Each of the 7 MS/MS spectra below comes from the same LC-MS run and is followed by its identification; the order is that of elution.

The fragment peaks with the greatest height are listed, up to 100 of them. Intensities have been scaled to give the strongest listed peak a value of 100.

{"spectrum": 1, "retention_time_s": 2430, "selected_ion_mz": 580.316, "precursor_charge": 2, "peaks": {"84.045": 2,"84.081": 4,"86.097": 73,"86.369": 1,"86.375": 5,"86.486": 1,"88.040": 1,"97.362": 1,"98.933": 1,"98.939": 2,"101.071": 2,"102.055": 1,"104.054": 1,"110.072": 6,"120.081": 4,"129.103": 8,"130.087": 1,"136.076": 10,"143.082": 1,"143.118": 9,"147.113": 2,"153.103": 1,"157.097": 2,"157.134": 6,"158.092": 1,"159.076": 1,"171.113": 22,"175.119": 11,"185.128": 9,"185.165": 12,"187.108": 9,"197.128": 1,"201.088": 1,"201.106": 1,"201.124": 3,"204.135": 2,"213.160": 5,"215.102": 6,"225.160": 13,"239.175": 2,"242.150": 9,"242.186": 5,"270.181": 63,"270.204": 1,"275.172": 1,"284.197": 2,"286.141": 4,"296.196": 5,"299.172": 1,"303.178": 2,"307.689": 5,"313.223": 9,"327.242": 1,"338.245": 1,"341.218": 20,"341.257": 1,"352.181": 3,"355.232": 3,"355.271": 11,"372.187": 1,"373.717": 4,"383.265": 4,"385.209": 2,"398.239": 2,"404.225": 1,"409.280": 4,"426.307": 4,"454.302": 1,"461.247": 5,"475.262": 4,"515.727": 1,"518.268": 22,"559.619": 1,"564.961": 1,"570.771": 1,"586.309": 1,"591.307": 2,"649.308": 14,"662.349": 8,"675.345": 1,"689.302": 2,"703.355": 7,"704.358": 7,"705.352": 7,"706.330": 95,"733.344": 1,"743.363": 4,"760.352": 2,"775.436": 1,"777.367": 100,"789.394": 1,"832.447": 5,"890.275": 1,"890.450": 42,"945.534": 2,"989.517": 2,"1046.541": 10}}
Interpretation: LGVIAGMGGTQR
Chance of being right: 99%
Interpreted peaks: 84.045 = immonium Q-NH3, 86.097 = immonium L/I, 101.071 = immonium Q, 104.054 = immonium M, 129.103 = int GV-CO, 143.118 = a2, 153.103 = b2-H2O, 157.097 = int GV, 157.134 = int IA-CO, 158.092 = y1-NH3, 159.076 = int GT, 171.113 = b2, 175.119 = y1, 185.128 = int IA, 185.165 = int VI-CO, 213.160 = int VI, 242.150 = int IAG, 242.186 = a3, 270.181 = b3, 284.197 = int VIA, 303.178 = y2, 341.218 = int GVIA, 355.271 = a4, 383.265 = b4, 404.225 = y3, 426.307 = a5, 454.302 = b5, 461.247 = y4, 518.268 = y5, 649.308 = y6, 689.302 = y7-NH3, 706.330 = y7, 777.367 = y8, 890.450 = y9, 989.517 = y10, 1046.541 = y11
Likely also present: DVLGIAQTGTGK, 2+, precursor 580.32. Ions: 147.113 = y1, 204.135 = y2, 215.102 = b2, 385.209 = b4, 591.307 = y6, 662.349 = y7, 775.436 = y8, 832.447 = y9, 945.534 = y10

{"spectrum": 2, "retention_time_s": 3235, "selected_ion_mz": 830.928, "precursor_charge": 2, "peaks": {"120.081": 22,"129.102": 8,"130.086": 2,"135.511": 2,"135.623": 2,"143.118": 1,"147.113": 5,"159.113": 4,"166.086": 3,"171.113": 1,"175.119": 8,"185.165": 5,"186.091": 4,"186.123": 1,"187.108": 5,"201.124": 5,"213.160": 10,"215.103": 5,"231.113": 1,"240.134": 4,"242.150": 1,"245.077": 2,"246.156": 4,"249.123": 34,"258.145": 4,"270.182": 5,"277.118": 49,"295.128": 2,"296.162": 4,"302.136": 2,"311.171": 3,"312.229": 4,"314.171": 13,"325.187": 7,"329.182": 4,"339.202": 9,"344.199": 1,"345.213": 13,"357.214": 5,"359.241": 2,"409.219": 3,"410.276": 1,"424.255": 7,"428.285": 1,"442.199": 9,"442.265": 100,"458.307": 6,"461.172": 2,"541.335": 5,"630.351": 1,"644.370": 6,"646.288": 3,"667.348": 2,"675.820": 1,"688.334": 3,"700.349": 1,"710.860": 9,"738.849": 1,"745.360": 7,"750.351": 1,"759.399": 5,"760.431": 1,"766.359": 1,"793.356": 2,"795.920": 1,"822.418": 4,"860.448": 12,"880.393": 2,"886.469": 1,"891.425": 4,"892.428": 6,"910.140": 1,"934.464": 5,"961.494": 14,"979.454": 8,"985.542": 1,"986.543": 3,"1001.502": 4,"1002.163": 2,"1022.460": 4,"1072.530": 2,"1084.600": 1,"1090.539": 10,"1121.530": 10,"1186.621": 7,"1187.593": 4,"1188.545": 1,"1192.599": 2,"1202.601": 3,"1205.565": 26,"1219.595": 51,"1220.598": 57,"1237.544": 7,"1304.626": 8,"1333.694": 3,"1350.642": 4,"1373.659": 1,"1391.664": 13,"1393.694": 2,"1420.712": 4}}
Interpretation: VGISVDETTDADVIAR
Chance of being right: 90%
Interpreted peaks: 129.102 = a2, 175.119 = y1, 240.134 = int GIS-H2O, 246.156 = y2, 258.145 = int GIS, 270.182 = b3, 302.136 = int SVD, 339.202 = b4-H2O, 357.214 = b4, 359.241 = y3, 458.307 = y4, 644.370 = y6, 700.349 = b7, 759.399 = y7, 860.448 = y8, 961.494 = y9, 1072.530 = y10-H2O, 1090.539 = y10, 1188.545 = y11-NH3, 1205.565 = y11, 1304.626 = y12, 1373.659 = y13-H2O, 1391.664 = y13
Likely also present: AGISFGKDDMVVPPTK, 2+, precursor 831.43. Ions: 147.113 = y1, 242.150 = b3, 329.182 = b4, 345.213 = y3, 442.265 = y4, 541.335 = y5, 886.469 = y8, 891.425 = b9, 1001.502 = y9, 1022.460 = b10, 1121.530 = b11, 1186.621 = y11, 1220.598 = b12, 1420.712 = y13

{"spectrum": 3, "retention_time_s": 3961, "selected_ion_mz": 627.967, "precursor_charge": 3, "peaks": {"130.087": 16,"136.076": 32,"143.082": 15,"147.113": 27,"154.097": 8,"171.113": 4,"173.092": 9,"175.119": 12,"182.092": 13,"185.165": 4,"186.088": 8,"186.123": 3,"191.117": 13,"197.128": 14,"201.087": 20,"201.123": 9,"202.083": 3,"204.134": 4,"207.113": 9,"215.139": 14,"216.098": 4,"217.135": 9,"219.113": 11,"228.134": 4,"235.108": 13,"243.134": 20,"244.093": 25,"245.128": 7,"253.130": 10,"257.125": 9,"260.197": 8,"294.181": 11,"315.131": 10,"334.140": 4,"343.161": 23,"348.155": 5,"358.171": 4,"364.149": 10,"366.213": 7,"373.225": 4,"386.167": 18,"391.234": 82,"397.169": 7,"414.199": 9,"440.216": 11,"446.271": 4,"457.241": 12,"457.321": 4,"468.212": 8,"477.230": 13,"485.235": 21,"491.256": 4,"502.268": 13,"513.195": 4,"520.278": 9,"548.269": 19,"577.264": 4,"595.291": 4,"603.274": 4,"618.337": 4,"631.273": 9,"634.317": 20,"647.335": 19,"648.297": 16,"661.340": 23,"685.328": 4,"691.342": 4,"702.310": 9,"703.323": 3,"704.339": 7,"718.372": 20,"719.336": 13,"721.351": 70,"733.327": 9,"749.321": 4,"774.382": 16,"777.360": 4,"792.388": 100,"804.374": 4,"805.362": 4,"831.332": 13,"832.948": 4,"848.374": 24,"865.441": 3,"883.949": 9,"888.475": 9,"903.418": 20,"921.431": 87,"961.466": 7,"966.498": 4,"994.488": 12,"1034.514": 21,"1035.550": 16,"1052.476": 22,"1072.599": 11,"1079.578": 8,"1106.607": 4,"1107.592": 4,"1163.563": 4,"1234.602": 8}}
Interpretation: AANEVYAELEASNEPFK
Chance of being right: 99%
Interpreted peaks: 130.087 = y1-NH3, 136.076 = immonium Y, 143.082 = b2, 147.113 = y1, 173.092 = int AE-CO, 186.088 = int AN, 201.087 = int AE, 202.083 = int SN, 207.113 = int YA-CO, 215.139 = int EL-CO, 216.098 = int NE-CO, 217.135 = int PF-CO, 235.108 = int YA, 243.134 = int EL, 244.093 = int NE, 245.128 = int PF, 257.125 = b3, 294.181 = y2, 315.131 = int ANE, 343.161 = int NEV, 358.171 = a4, 364.149 = int YAE, 373.225 = y3-H2O, 386.167 = b4, 391.234 = y3, 414.199 = int ANEV, 457.241 = a5, 468.212 = b5-NH3, 485.235 = b5, 502.268 = y4-H2O, 520.278 = y4, 631.273 = b6-NH3, 634.317 = y5, 648.297 = b6, 691.342 = a7, 702.310 = b7-NH3, 719.336 = b7, 721.351 = y6, 774.382 = y7-H2O, 792.388 = y7, 848.374 = b8, 903.418 = y8-H2O, 921.431 = y8, 961.466 = b9, 1034.514 = y9, 1163.563 = y10, 1234.602 = y11
Likely also present: KGYDALSEGMLAVASGEGK, 3+, precursor 628.31. Ions: 186.123 = b2, 204.134 = y2, 477.230 = y5, 548.269 = y6, 647.335 = y7, 718.372 = y8, 1052.476 = b10

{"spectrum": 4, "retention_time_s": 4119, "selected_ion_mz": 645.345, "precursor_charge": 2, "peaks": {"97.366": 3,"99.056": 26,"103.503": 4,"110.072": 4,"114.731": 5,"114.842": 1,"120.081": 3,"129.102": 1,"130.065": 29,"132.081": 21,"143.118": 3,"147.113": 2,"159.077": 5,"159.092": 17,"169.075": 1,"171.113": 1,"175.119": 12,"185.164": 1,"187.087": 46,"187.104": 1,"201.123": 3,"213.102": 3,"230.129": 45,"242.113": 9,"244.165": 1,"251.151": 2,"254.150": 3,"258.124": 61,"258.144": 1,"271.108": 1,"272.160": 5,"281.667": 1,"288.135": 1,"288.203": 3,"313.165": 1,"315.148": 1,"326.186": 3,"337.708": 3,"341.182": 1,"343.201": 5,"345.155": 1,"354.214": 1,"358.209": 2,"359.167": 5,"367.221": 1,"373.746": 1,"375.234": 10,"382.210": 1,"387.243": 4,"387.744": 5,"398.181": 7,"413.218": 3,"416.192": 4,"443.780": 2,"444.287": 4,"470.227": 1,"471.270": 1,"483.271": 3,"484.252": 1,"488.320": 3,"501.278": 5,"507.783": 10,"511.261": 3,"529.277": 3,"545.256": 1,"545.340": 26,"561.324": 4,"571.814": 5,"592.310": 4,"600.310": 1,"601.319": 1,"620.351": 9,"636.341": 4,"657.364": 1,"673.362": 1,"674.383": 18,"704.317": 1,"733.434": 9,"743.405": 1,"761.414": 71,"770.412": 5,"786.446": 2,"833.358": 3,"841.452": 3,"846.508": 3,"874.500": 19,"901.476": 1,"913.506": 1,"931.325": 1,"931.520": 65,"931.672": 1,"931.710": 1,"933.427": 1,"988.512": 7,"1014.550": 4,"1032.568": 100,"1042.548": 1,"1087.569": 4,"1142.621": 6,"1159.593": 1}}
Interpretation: AWTGLSEGLSLR
Chance of being right: 99%
Interpreted peaks: 143.118 = int GL-CO, 159.077 = int TG, 159.092 = immonium W, 171.113 = int GL, 175.119 = y1, 201.123 = int LS, 230.129 = a2, 254.150 = int TGL-H2O, 258.124 = b2, 258.144 = int GLS, 272.160 = int TGL, 288.135 = int WT, 288.203 = y2, 345.155 = int WTG, 358.209 = y3-NH3, 359.167 = b3, 375.234 = y3, 398.181 = b4-H2O, 416.192 = b4, 488.320 = y4, 501.278 = a5, 507.783 = y10-H2O 2+, 511.261 = b5-H2O, 529.277 = b5, 545.340 = y5, 601.319 = y11-NH3 2+, 636.341 = precursor-H2O 2+, 674.383 = y6, 743.405 = y7-H2O, 761.414 = y7, 874.500 = y8, 913.506 = y9-H2O, 931.520 = y9, 1014.550 = y10-H2O, 1032.568 = y10
Likely also present: LHAAGAVLIVSDLNQNAVK, 3+, precursor 645.03. Ions: 147.113 = y1, 251.151 = b2, 620.351 = b7, 673.362 = y6, 733.434 = b8, 786.446 = y7, 901.476 = y8, 1087.569 = y10

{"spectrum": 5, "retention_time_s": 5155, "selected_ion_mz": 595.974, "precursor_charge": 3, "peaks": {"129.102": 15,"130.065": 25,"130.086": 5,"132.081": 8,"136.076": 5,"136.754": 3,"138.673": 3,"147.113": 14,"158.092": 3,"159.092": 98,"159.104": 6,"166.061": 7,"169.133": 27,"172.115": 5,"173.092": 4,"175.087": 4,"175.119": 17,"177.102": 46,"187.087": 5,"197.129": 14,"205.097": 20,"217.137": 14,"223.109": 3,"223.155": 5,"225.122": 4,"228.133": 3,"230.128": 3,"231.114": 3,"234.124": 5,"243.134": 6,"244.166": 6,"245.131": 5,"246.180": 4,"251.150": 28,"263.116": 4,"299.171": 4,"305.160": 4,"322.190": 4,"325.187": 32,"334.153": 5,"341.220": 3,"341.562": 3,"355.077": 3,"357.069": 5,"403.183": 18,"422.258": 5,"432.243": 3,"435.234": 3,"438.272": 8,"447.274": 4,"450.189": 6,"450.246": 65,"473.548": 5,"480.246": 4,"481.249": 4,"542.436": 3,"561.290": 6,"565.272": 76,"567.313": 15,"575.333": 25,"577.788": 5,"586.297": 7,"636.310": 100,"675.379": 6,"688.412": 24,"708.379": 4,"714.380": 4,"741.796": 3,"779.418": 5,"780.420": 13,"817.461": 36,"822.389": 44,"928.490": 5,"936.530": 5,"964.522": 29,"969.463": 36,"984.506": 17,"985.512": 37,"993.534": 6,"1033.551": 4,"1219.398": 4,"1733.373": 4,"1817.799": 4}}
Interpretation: IHPVQIEFWADGAFR
Chance of being right: 99%
Interpreted peaks: 158.092 = y1-NH3, 159.092 = immonium W, 169.133 = int PV-CO, 175.119 = y1, 197.129 = int PV, 223.155 = a2, 225.122 = int IE-H2O, 228.133 = int VQ, 243.134 = int IE, 251.150 = b2, 305.160 = y2-NH3, 322.190 = y2, 325.187 = int PVQ, 334.153 = int FW, 341.220 = int VQI, 403.183 = y7-NH3 2+, 438.272 = int PVQI, 447.274 = b4, 450.246 = y4, 565.272 = y5, 567.313 = int PVQIE, 575.333 = b5, 636.310 = y6, 688.412 = b6, 714.380 = int PVQIEF, 817.461 = b7, 822.389 = y7, 936.530 = a8, 964.522 = b8, 969.463 = y8

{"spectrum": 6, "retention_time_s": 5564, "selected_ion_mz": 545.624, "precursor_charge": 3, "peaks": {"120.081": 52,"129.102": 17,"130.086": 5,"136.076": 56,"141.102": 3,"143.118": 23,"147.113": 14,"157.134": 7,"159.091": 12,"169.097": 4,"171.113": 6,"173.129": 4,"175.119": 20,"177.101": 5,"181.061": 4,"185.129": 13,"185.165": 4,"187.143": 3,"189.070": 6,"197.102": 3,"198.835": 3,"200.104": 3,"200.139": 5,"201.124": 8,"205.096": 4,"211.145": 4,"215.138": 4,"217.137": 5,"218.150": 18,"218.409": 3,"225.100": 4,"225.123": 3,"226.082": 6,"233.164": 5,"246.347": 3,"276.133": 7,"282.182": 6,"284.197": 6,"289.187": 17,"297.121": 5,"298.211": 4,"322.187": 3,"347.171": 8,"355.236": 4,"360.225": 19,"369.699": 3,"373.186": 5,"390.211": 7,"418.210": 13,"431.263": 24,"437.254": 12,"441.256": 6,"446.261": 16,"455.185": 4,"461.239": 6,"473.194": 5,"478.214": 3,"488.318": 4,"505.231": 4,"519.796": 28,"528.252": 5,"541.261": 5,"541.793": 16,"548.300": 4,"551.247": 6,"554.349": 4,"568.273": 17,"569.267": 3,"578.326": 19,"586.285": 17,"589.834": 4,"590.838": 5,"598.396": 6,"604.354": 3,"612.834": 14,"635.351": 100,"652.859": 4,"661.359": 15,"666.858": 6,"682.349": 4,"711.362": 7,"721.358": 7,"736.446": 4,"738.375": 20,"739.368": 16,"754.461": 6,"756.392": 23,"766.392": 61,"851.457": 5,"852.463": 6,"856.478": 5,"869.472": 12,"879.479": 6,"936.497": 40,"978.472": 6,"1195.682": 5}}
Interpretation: AGTENLIGIMGFAAAAK
Chance of being right: 99%
Interpreted peaks: 120.081 = immonium F, 129.102 = y1-H2O, 130.086 = y1-NH3, 143.118 = int IG-CO, 147.113 = y1, 171.113 = int IG, 177.101 = int GF-CO, 189.070 = int MG, 200.139 = y2-H2O, 201.124 = y2-NH3, 205.096 = int GF, 218.150 = y2, 276.133 = int GFA, 284.197 = int LIG, 289.187 = y3, 347.171 = int GFAA, 360.225 = y4, 431.263 = y5, 455.185 = b5-H2O, 473.194 = b5, 568.273 = b6-H2O, 578.326 = y6, 586.285 = b6, 635.351 = y7, 682.349 = b7-NH3, 738.375 = b8-H2O, 739.368 = b8-NH3, 756.392 = b8, 766.392 = y8, 851.457 = b9-H2O, 869.472 = b9, 879.479 = y9, 936.497 = y10

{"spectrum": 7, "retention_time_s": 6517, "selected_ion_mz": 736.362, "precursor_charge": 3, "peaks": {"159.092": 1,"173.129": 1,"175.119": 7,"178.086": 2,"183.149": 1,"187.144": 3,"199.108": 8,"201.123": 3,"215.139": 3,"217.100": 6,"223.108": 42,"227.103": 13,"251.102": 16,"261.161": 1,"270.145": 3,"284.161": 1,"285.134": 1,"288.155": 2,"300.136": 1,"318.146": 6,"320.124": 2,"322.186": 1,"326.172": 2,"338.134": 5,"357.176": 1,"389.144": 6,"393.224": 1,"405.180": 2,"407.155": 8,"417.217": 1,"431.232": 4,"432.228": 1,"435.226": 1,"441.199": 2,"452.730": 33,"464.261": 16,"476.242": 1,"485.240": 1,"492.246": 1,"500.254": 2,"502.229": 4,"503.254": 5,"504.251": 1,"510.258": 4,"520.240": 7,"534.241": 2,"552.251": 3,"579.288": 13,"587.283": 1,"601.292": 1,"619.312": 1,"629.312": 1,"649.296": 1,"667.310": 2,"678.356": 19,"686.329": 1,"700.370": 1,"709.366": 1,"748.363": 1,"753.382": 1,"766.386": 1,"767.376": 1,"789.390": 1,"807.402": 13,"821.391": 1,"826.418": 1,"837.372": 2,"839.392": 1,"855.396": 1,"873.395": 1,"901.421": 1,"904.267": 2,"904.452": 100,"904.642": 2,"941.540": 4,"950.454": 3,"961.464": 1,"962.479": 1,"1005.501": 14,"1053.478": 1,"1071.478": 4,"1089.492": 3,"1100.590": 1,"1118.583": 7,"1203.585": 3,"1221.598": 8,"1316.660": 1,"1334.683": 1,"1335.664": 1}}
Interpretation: SYSSIFSTLCLTPEVDAAFR
Chance of being right: 90%
Interpreted peaks: 173.129 = int SI-CO, 175.119 = y1, 187.144 = int TL-CO, 199.108 = int TP, 201.123 = int SI, 215.139 = int TL, 217.100 = int LC, 223.108 = a2, 227.103 = int PE, 251.102 = b2, 261.161 = int IF, 270.145 = int SSI-H2O, 288.155 = int SSI, 300.136 = int TLC-H2O, 318.146 = int TLC, 320.124 = b3-H2O, 322.186 = y2, 326.172 = int PEV, 338.134 = b3, 357.176 = int VDAA, 393.224 = y3, 405.180 = int STLC, 407.155 = b4-H2O, 431.232 = int TLCL, 435.226 = int SSIF, 441.199 = int PEVD, 452.730 = y8 2+, 464.261 = y4, 503.254 = y9 2+, 520.240 = b5-H2O, 579.288 = y5, 667.310 = b6-H2O, 678.356 = y6, 709.366 = y13-H2O 2+, 789.390 = y7-H2O, 807.402 = y7, 826.418 = y15-H2O 2+, 855.396 = b8-H2O, 873.395 = b8, 904.452 = y8, 1005.501 = y9, 1071.478 = b10-H2O, 1089.492 = b10, 1118.583 = y10, 1203.585 = y11-H2O, 1221.598 = y11, 1316.660 = y12-H2O, 1334.683 = y12

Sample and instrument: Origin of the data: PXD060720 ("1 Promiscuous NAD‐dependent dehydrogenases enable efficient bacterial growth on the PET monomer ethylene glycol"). The material is from Paracoccus denitrificans SD1. The sample: material: cells. The protease here was trypsin. Acquisition: HCD on Orbitrap Exploris 480.